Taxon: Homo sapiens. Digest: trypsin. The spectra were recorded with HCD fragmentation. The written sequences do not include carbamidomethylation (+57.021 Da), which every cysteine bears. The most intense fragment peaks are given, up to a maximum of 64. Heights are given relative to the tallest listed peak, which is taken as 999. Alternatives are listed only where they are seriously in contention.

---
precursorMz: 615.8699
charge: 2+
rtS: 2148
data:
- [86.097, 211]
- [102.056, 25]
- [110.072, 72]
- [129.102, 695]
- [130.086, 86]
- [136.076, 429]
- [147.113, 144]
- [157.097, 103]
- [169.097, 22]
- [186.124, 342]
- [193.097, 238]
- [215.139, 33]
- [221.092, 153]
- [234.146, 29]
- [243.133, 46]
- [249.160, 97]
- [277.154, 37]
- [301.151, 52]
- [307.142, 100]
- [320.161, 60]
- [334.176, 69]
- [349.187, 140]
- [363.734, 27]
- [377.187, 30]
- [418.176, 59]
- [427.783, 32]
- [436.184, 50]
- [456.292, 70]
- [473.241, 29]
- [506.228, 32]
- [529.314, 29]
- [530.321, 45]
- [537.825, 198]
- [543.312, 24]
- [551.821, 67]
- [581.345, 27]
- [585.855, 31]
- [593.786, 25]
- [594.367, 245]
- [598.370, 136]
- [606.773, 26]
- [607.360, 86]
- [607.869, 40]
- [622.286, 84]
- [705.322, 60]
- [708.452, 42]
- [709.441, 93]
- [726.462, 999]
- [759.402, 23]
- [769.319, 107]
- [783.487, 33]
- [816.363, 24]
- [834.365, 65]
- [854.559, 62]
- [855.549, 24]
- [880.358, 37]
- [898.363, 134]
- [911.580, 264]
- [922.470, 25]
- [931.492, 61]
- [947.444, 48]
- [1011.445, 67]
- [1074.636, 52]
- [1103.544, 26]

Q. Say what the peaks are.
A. {"y6": 726.462, "a1": 129.102, "imm. Y": 136.076, "int(GK)": 186.124, "y8": 911.580, "int(YG-CO)": 193.097, "imm. L/I": 86.097, "y9++": 537.825, "int(YG)": 221.092, "y1": 147.113, "a3": 349.187, "b1": 157.097, "y6-NH3": 709.441, "y1-NH3": 130.086, "precursor-NH3++": 607.360, "y8++": 456.292, "y7": 854.559, "b2": 320.161, "y9": 1074.636, "y7++": 427.783, "b3": 377.187, "y9-NH3++": 529.314, "y6++": 363.734}

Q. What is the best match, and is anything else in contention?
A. (carb)-LYGKPIRVNK
Posterior probability: 99%
Not ruled out: nothing close

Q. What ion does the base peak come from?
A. That peak, m/z 726.462, is y6: the last 6 residues (PIRVNK), charge 1+.

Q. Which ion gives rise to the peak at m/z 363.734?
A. The annotation at m/z 363.734 is y6++, which stands for the last 6 residues (PIRVNK), charge 2+.